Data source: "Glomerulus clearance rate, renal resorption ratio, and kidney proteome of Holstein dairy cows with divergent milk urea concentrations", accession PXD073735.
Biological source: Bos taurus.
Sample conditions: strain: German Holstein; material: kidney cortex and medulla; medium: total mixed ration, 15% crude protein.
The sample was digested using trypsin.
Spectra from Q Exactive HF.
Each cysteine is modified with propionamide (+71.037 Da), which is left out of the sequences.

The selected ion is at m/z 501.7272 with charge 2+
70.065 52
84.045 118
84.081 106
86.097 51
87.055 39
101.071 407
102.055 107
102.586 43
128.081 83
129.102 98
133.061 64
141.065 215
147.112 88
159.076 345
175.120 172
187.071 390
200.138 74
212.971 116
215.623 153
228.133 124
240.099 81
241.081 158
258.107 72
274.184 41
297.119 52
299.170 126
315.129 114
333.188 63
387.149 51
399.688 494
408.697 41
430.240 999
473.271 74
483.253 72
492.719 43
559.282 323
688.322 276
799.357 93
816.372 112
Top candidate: GEQEEPGTR
Probability correct: 99%
Chemical formula: C39H63N13O18 | Monoisotopic mass: 1001.4414 Da | Mass error: -1.5 ppm | Matched intensity: 74% | Neutral mass: 1001.440 Da
Fragment ions: 175.12 [y1], 333.19 [y3], 430.24 [y4], 215.62 [y4++], 559.28 [y5], 688.32 [y6], 816.37 [y7], 408.70 [y7++], 187.07 [b2], 315.13 [b3], 799.36 [y7-NH3], 399.69 [y7-H2O++], 297.12 [b3-H2O], 159.08 [a2], 492.72 [prec-H2O++], 240.10 [internal EQ-H2O], 258.11 [internal EQ], 387.15 [internal EQE], 70.07 [immonium P], 84.05 [immonium E-H2O], 101.07 [immonium Q], 102.06 [immonium E]